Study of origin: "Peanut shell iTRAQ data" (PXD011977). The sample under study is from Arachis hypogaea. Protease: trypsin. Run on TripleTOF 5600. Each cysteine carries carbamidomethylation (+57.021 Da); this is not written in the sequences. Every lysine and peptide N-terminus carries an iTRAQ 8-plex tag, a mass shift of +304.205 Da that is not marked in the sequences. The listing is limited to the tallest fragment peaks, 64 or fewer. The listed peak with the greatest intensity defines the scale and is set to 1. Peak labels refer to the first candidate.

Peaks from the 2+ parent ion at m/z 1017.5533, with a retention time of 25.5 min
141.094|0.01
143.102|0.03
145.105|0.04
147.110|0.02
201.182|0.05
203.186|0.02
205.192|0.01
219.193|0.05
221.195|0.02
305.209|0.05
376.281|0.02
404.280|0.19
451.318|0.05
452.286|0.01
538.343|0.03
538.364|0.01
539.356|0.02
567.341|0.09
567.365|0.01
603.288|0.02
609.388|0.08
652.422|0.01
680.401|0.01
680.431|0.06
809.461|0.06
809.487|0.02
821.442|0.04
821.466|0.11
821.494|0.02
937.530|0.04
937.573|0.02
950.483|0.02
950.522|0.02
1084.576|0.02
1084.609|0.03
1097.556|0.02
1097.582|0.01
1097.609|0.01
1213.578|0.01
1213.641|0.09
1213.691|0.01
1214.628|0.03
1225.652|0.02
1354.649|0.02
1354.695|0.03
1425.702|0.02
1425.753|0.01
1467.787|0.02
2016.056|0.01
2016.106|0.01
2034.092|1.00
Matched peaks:
376.281,a1
404.280,b1
451.318,y1
538.343,y2
539.356,a2
567.341,b2
609.388,y3
652.422,a3
680.431,b3
809.461,b4
821.466,y5
937.530,b5
950.522,y6
1084.609,b6
1097.582,y7
1213.641,b7
1225.652,y8
1354.695,y9
1425.702,b9
1467.787,y10
2034.092,parent
What it could be:
  VYIEQFEPDASK, probability 99%
Formula: C79[13C]14H144N20[15N]2O28
Calculated monoisotopic mass: 2033.0931 Da
Mass error: -0.5 ppm
Explained intensity: 76%
Backbone bonds with an ion: 10 of 11
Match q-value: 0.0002